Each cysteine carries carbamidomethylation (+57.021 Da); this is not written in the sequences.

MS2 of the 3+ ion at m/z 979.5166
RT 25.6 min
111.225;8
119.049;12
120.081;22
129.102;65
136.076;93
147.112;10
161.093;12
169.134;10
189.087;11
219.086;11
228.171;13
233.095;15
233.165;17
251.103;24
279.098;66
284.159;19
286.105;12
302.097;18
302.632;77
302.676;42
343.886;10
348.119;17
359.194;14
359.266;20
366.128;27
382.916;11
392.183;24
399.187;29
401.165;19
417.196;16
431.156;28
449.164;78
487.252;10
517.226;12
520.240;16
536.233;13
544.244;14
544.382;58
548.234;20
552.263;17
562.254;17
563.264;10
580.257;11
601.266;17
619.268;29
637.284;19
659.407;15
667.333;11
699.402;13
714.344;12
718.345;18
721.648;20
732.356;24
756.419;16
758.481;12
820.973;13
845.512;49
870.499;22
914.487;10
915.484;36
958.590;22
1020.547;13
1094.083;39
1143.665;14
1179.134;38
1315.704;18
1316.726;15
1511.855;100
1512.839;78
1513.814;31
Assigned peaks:
- 120.081: immonium F
- 129.102: y1-H2O
- 136.076: immonium Y
- 147.112: y1
- 161.093: int(ST-CO)
- 189.087: int(ST)
- 228.171: int(VK)
- 251.103: a2
- 279.098: b2
- 302.097: int(DAD)
- 348.119: b3-H2O
- 359.194: int(STLG)
- 359.266: y3
- 366.128: b3
- 401.165: int(DADV)
- 417.196: int(DSTL)
- 449.164: b4-H2O
- 544.382: y5
- 552.263: a5
- 562.254: b5-H2O
- 580.257: b5
- 619.268: b6-H2O
- 637.284: b6
- 659.407: y6
- 732.356: b7-H2O
- 756.419: y15 2+
- 758.481: y7
- 845.512: y8
- 958.590: y9
- 1020.547: y20 2+
- 1094.083: y21 2+
- 1143.665: y11
- 1179.134: y23 2+
- 1315.704: y13
- 1511.855: y15
Assignment: YDSTLGIFDADVKPVGDNAISVDGKVIK
Estimated probability: 0.99
Modifications: none
Calculated mass: 2935.5179 Da
Precursor mass error: +3.4 ppm
Matched intensity: 59%
Bond coverage: 16 of 27
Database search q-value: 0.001
Taxon: Brachypodium distachyon
Measured neutral mass: 2935.528 Da

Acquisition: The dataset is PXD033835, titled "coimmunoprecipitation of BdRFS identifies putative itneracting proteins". The sample was taken from Brachypodium distachyon. Sample conditions: material: leaf; health: healthy; extract: co-immunoprecipitation eluate, in-gel trypsin digest. The digestion used trypsin. Mass spectrometer Q Exactive HF, fragmentation HCD.